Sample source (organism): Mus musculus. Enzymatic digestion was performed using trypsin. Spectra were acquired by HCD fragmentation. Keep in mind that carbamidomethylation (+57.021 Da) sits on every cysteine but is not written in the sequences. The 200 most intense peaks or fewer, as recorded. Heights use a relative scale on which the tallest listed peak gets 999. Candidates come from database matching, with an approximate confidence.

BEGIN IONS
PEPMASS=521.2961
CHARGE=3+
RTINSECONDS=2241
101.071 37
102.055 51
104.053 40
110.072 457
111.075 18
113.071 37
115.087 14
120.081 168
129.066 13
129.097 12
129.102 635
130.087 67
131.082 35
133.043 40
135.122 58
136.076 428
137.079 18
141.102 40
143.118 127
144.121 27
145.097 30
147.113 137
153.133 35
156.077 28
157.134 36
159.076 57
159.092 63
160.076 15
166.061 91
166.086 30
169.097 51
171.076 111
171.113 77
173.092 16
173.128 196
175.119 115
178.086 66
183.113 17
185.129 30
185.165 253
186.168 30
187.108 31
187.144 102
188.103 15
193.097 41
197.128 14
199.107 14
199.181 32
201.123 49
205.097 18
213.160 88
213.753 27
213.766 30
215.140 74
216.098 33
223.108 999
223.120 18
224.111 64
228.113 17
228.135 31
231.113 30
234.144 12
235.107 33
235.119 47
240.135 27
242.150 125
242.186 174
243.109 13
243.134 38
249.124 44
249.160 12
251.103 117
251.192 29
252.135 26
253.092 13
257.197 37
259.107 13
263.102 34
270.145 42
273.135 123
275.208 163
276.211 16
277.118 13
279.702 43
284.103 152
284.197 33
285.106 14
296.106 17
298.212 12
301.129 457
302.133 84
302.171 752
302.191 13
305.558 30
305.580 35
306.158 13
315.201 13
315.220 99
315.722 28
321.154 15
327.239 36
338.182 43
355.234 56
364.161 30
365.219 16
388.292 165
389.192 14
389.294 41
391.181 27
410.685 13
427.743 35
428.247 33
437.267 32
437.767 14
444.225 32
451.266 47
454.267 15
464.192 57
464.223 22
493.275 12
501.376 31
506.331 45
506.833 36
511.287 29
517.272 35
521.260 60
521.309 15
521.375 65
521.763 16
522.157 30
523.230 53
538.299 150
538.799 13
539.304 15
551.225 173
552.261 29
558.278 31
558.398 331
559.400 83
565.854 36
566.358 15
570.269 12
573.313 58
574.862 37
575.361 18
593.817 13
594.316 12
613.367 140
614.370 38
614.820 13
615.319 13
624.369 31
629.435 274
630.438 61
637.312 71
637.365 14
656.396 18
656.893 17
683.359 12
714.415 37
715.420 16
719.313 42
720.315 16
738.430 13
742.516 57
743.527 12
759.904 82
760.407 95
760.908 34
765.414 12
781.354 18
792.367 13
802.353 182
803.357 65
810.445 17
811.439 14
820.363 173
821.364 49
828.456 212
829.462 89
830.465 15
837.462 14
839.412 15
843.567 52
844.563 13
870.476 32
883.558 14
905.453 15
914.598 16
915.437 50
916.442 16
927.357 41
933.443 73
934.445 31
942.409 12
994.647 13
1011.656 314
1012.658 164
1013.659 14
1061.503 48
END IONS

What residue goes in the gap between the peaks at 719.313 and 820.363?
Gap 101.050: threonine (T), residue mass 101.048.

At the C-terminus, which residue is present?
That is lysine (K).

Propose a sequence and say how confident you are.
SYYHPATLAGILKK
Match confidence: 99%
Alternatives: none close

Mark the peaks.
223.11 → a2
129.10 → y1-H2O
110.07 → immonium H
301.13 → YH internal
136.08 → immonium Y
558.40 → y5
1011.66 → y10
629.44 → y6
802.35 → b7-H2O
242.19 → LK internal
551.23 → b4
820.36 → b7
388.29 → y3
1012.66 → y10 M+1
275.21 → y2
147.11 → y1
143.12 → GI-CO internal
242.15 → LAG internal
273.14 → YH-CO internal
251.10 → b2
187.14 → TL-CO internal
315.22 → y6^2
302.13 → YH internal M+1
559.40 → y5 M+1
171.11 → GI internal
215.14 → TL internal
933.44 → b8
130.09 → y1-NH3
803.36 → b7-H2O M+1
224.11 → a2 M+1
630.44 → y6 M+1
742.52 → y7
464.19 → YYH internal
355.23 → LAGI internal
523.23 → a4
843.57 → y8
169.10 → PA internal
915.44 → b8-H2O
821.36 → b7 M+1
1061.50 → b10
235.12 → HP internal
506.33 → y10^2
279.70 → y5^2
270.15 → PAT internal
719.31 → b6
389.29 → y3 M+1
141.10 → PA-CO internal
257.20 → y2-H2O
574.86 → y11^2
101.07 → AG-CO internal
565.85 → y11-H2O^2
157.13 → LA-CO internal
506.83 → y10^2 M+1
284.20 → GIL internal
501.38 → y4
934.45 → b8 M+1
185.13 → LA internal
145.10 → AT-CO internal
251.19 → y4^2
511.29 → PATLAG internal
315.72 → y6^2 M+1
144.12 → GI-CO internal M+1
252.14 → PAT-H2O internal
137.08 → immonium Y M+1
111.08 → immonium H M+1
575.36 → y11^2 M+1
656.40 → y12^2
656.89 → y12^2 M+1
173.09 → AT internal
720.32 → b6 M+1
916.44 → b8-H2O M+1
914.60 → y9
276.21 → y2 M+1
905.45 → a8
566.36 → y11-H2O^2 M+1
454.27 → PATLA internal
197.13 → TL-H2O internal
1013.66 → y10 M+2
306.16 → HPA internal
129.07 → AG internal
844.56 → y8 M+1
792.37 → a7
410.69 → b7^2
743.53 → y7 M+1
Likely interfering peptide: GTWDHGASDVSLYR, charge 3, m/z 521.91; its peaks: b2 159.08, y1 175.12, y2 338.18, y3 451.27, y4 538.30, y5 637.37, b9 927.36